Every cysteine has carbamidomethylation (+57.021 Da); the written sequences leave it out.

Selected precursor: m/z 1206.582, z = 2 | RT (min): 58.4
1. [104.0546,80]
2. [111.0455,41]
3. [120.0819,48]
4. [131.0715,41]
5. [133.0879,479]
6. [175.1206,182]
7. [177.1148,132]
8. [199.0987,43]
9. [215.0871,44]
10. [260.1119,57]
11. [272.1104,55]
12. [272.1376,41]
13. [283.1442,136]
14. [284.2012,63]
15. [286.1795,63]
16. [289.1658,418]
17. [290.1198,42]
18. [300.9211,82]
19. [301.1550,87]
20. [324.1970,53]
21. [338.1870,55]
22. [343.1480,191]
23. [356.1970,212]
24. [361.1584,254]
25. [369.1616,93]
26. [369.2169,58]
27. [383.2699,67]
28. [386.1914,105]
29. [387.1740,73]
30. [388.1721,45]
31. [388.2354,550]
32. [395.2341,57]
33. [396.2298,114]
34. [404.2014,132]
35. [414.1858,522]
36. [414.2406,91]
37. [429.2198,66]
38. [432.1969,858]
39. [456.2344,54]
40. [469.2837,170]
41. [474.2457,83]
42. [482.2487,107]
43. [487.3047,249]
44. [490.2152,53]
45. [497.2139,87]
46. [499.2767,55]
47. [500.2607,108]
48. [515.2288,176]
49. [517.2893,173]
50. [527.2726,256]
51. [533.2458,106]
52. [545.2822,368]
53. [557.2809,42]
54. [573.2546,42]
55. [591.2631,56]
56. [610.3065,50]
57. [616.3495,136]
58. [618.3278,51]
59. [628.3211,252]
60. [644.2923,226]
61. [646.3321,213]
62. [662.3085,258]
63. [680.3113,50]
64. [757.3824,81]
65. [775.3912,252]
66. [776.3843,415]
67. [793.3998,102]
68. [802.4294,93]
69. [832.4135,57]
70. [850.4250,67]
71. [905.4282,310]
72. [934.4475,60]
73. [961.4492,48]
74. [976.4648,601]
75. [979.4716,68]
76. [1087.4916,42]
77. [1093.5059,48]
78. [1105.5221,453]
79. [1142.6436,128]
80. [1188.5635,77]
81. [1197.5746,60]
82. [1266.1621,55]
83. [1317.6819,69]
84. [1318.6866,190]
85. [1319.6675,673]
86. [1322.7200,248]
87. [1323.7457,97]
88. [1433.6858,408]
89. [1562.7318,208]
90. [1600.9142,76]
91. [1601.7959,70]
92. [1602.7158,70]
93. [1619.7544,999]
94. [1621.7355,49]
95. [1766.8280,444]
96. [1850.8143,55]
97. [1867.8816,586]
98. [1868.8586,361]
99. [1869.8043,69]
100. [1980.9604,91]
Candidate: AGMTAITFGENLTEAECEVVNR
Chance of being right: 0.99
Lower-ranked matches: nothing close
Molecular formula: C100H162N28O37S2
Theoretical neutral mass: 2411.1097 Da
Bonds covered: 17 of 21
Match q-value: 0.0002
Matched peaks: Imm-M at 104.0546; Imm-F at 120.0819; y1 at 175.1206; b3 at 260.1119; internal GMT-H2O at 272.1104; y2-NH3 at 272.1376; internal TAI at 286.1795; y2 at 289.1658; internal GMT at 290.1198; b4-H2O at 343.1480; b4 at 361.1584; y3 at 388.2354; a5 at 404.2014; b5-H2O at 414.1858; b5 at 432.1969; y4 at 487.3047; a6 at 517.2893; b6-H2O at 527.2726; b6 at 545.2822; y5 at 616.3495; b7-H2O at 628.3211; b7 at 646.3321; b8-H2O at 775.3912; y6 at 776.3843; b8 at 793.3998; b9-H2O at 832.4135; b9 at 850.4250; y7 at 905.4282; y16++ at 934.4475; b10-H2O at 961.4492; y8 at 976.4648; b10 at 979.4716; y9-H2O at 1087.4916; b11 at 1093.5059; precursor-H2O++ at 1197.5746; y12 at 1433.6858; y13 at 1562.7318; y14-NH3 at 1602.7158; y14 at 1619.7544; y15 at 1766.8280; y16 at 1867.8816; y17 at 1980.9604

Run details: The enzyme used for digestion was trypsin. Mass spectrometer: Q Exactive HF-X. Fragmentation method: HCD.